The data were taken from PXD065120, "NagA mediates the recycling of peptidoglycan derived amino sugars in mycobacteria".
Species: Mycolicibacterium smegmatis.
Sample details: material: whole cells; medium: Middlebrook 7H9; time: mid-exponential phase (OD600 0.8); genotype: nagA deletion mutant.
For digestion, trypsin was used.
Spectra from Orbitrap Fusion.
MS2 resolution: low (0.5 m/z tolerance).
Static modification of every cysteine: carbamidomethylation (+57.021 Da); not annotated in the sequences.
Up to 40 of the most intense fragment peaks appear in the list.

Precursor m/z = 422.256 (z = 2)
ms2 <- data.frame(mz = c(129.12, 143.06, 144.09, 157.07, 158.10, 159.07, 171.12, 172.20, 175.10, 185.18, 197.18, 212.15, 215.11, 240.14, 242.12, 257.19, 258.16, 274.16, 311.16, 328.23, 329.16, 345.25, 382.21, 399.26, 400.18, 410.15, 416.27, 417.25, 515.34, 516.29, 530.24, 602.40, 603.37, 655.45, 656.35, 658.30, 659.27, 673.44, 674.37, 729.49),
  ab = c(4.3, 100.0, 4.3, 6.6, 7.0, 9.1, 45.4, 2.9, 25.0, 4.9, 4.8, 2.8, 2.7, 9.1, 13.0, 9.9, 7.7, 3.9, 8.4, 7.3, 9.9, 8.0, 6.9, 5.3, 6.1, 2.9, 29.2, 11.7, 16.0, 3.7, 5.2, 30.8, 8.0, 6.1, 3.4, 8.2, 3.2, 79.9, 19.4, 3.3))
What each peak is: 143.06 -> a_2, 157.07 -> y_1-18, 158.10 -> y_1-17, 171.12 -> b_2, 175.10 -> y_1, 242.12 -> b_3, 257.19 -> y_2-17, 274.16 -> y_2, 311.16 -> b_4-18, 329.16 -> b_4, 345.25 -> y_3, 399.26 -> y_4-17, 410.15 -> b_5-18, 416.27 -> y_4, 515.34 -> y_5, 516.29 -> y_5 iso1, 602.40 -> y_6, 603.37 -> y_6 iso1, 655.45 -> y_7-18, 673.44 -> y_7, 674.37 -> y_7 iso1
Plausible peptides:
* AVASVAAVR (99%)
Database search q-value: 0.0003; Protein's organism: Mycolicibacterium smegmatis; Observed mass: 842.497 Da; Residues the ladder does not order: A1-V2